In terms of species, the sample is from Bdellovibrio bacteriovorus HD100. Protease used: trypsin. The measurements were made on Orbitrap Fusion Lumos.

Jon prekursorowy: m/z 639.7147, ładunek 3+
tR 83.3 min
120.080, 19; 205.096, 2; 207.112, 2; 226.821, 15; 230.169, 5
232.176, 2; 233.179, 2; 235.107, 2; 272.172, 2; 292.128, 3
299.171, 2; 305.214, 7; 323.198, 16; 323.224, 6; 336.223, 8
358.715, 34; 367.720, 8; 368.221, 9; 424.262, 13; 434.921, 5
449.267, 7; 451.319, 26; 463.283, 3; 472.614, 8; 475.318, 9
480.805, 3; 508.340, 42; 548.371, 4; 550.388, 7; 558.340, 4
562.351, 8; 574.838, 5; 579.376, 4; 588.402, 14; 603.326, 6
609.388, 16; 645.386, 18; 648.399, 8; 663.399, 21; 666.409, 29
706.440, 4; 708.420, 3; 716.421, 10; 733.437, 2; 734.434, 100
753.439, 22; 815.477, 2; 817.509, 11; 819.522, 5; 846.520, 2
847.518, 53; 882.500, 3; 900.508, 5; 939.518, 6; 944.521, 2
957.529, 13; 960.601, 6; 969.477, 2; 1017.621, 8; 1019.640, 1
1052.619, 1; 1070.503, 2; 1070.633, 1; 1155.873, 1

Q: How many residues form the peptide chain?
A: Its length is 14 residues.

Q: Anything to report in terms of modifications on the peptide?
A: Yes. Modification(s): a TMTpro tag on the N-terminus and a TMTpro tag on K14.

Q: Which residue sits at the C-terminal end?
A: K, lysine.

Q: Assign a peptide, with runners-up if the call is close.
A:
1) [+304.2071]-GSLTAIIGFSGTGK[+304.2071] - near certain, 99%

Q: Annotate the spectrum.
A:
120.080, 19 Imm-F; 205.096, 2 int GF; 207.112, 2 int FS-CO; 226.821, 15 unknown; 230.169, 5 unknown
232.176, 2 unknown; 233.179, 2 unknown; 235.107, 2 int FS; 272.172, 2 unknown; 292.128, 3 int GFS
299.171, 2 unknown; 305.214, 7 intact tag; 323.198, 16 unknown; 323.224, 6 unknown; 336.223, 8 unknown
358.715, 34 unknown; 367.720, 8 unknown; 368.221, 9 y5-H2O 2+; 424.262, 13 unknown; 434.921, 5 unknown
449.267, 7 b2; 451.319, 26 y1; 463.283, 3 unknown; 472.614, 8 unknown; 475.318, 9 unknown
480.805, 3 unknown; 508.340, 42 y2; 548.371, 4 unknown; 550.388, 7 unknown; 558.340, 4 unknown
562.351, 8 b3; 574.838, 5 unknown; 579.376, 4 unknown; 588.402, 14 unknown; 603.326, 6 unknown
609.388, 16 y3; 645.386, 18 b4-H2O; 648.399, 8 y4-H2O; 663.399, 21 b4; 666.409, 29 y4
706.440, 4 a5; 708.420, 3 unknown; 716.421, 10 b5-H2O; 733.437, 2 unknown; 734.434, 100 b5
753.439, 22 y5; 815.477, 2 unknown; 817.509, 11 unknown; 819.522, 5 a6; 846.520, 2 unknown
847.518, 53 b6; 882.500, 3 y6-H2O; 900.508, 5 y6; 939.518, 6 y7-H2O; 944.521, 2 unknown
957.529, 13 y7; 960.601, 6 b7; 969.477, 2 unknown; 1017.621, 8 b8; 1019.640, 1 unknown
1052.619, 1 unknown; 1070.503, 2 unknown; 1070.633, 1 unknown; 1155.873, 1 unknown

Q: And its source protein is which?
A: ABC-type organic solvent transport system ATP-binding protein (Bd3121, Q6MIN2), residues 34 to 47.

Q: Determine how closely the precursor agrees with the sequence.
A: The theoretical m/z is 639.7149, which gives an error of -0.3 ppm.

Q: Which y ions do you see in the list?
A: y1, y2, y3, y4, y5, y6 and y7.

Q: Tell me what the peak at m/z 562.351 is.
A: The peak at m/z 562.351 is the ion b3, which here means the first 3 residues (GSL), charge 1+.